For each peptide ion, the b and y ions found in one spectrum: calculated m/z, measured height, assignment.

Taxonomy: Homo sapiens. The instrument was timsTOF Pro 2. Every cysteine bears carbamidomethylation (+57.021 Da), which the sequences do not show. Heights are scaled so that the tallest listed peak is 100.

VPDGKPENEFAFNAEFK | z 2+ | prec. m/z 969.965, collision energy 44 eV
BEGIN PEAKS
294.181 ... 95 = y2
312.155 ... 76 = b3
369.177 ... 100 = b4
497.272 ... 72 = b5
594.325 ... 48 = b6
723.367 ... 46 = b7
755.372 ... 81 = y6
826.409 ... 75 = y7
973.478 ... 49 = y8
1102.520 ... 67 = y9
1113.521 ... 66 = b10
1184.558 ... 49 = b11
1331.627 ... 43 = b12
1442.659 ... 78 = y12
1445.670 ... 32 = b13
END PEAKS

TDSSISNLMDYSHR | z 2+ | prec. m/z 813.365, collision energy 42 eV
BEGIN PEAKS
562.273 ... 100 = y4
677.300 ... 70 = y5
705.305 ... 79 = b7
808.341 ... 36 = y6
921.425 ... 61 = y7
1035.468 ... 19 = y8
1122.500 ... 43 = y9
1235.584 ... 36 = y10
END PEAKS

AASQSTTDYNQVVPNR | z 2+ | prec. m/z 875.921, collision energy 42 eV
BEGIN PEAKS
358.172 ... 65 = b4
386.215 ... 51 = y3
445.204 ... 93 = b5
485.283 ... 100 = y4
584.352 ... 36 = y5
647.299 ... 42 = b7
712.410 ... 43 = y6
826.453 ... 37 = y7
989.516 ... 23 = y8
1039.433 ... 54 = b10
1104.543 ... 36 = y9
1167.491 ... 29 = b11
1205.591 ... 42 = y10
1266.560 ... 8 = b12
1306.639 ... 23 = y11
1365.628 ... 36 = b13
1393.671 ... 17 = y12
END PEAKS

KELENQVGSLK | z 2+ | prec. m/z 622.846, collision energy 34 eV
BEGIN PEAKS
258.145 ... 51 = b2
404.250 ... 97 = y4
500.271 ... 53 = b4
503.319 ... 100 = y5
614.314 ... 67 = b5
631.377 ... 95 = y6
742.373 ... 53 = b6
745.420 ... 67 = y7
874.463 ... 50 = y8
898.463 ... 61 = b8
985.495 ... 97 = b9
987.547 ... 61 = y9
1098.579 ... 62 = b10
1116.589 ... 58 = y10
END PEAKS

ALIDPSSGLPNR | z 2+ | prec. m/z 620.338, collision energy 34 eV
BEGIN PEAKS
289.162 ... 45 = y2
386.215 ... 100 = y3
413.239 ... 62 = b4
499.299 ... 32 = y4
556.320 ... 30 = y5
643.352 ... 50 = y6
684.356 ... 13 = b7
730.384 ... 25 = y7
827.437 ... 92 = y8
854.462 ... 18 = b9
942.464 ... 23 = y9
1055.548 ... 42 = y10
END PEAKS

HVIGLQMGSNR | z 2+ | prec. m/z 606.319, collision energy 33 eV
BEGIN PEAKS
289.162 ... 11 = y2
433.215 ... 50 = y4
648.383 ... 28 = b6
692.314 ... 34 = y6
805.398 ... 38 = y7
862.420 ... 100 = y8
975.504 ... 42 = y9
1037.520 ... 26 = b10
1074.572 ... 55 = y10
END PEAKS

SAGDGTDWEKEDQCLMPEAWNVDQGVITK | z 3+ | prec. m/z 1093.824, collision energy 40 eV
BEGIN PEAKS
248.160 ... 81 = y2
388.146 ... 45 = b5
728.875 ... 90 = y13^2
760.420 ... 41 = y7
794.395 ... 51 = y14^2
846.844 ... 100 = b15^2
859.488 ... 24 = y8
912.364 ... 49 = b16^2
919.343 ... 52 = b9
973.531 ... 47 = y9
1025.412 ... 31 = b18^2
1052.495 ... 65 = y18^2
1060.930 ... 27 = b19^2
1153.970 ... 41 = b20^2
1159.611 ... 35 = y10
1181.064 ... 63 = y20^2
1230.648 ... 29 = y11
1359.690 ... 18 = y12
1419.566 ... 20 = b13
1567.179 ... 34 = b28^2
END PEAKS

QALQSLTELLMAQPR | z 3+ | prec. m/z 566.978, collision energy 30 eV
BEGIN PEAKS
313.187 ... 65 = b3
400.230 ... 62 = y3
441.246 ... 71 = b4
471.267 ... 100 = y4
528.278 ... 83 = b5
602.308 ... 80 = y5
641.362 ... 58 = b6
715.392 ... 96 = y6
742.409 ... 62 = b7
828.476 ... 48 = y7
871.452 ... 51 = b8
957.519 ... 6 = y8
1058.566 ... 38 = y9
END PEAKS

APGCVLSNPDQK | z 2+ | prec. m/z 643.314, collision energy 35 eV
BEGIN PEAKS
275.171 ... 78 = y2
390.198 ... 32 = y3
485.218 ... 49 = b5
487.251 ... 92 = y4
598.302 ... 100 = b6
601.294 ... 31 = y5
688.326 ... 52 = y6
799.377 ... 14 = b8
801.410 ... 62 = y7
900.479 ... 27 = y8
1011.456 ... 9 = b10
1060.509 ... 35 = y9
1117.531 ... 29 = y10
END PEAKS

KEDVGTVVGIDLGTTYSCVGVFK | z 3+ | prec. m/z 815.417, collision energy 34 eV
BEGIN PEAKS
294.181 ... 73 = y2
443.237 ... 52 = b9^2
450.271 ... 55 = y4
529.262 ... 54 = b5
530.760 ... 69 = y9^2
549.340 ... 75 = y5
557.293 ... 100 = b11^2
613.835 ... 58 = b12^2
709.370 ... 14 = y6
729.378 ... 50 = b7
796.402 ... 52 = y7
828.446 ... 34 = b8
885.468 ... 18 = b9
959.466 ... 44 = y8
998.552 ... 56 = b10
1060.513 ... 33 = y9
1076.036 ... 59 = b21^2
1113.579 ... 45 = b11
1161.561 ... 32 = y10
1218.582 ... 49 = y11
1226.663 ... 49 = b12
END PEAKS

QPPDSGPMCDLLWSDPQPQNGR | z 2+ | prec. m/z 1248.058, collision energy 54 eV
BEGIN PEAKS
346.183 ... 47 = y3
571.295 ... 63 = y5
699.353 ... 100 = y6
796.406 ... 54 = y7
911.433 ... 79 = y8
998.465 ... 64 = y9
1184.544 ... 53 = y10
1297.628 ... 41 = y11
END PEAKS

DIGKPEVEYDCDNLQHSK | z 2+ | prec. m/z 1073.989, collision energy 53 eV
BEGIN PEAKS
371.204 ... 75 = y3
414.235 ... 15 = b4
612.346 ... 27 = y5
640.330 ... 54 = b6
726.389 ... 41 = y6
841.416 ... 52 = y7
868.441 ... 36 = b8
1001.447 ... 100 = y8
1116.474 ... 53 = y9
1146.531 ... 38 = b10
1279.537 ... 43 = y10
1408.580 ... 41 = y11
END PEAKS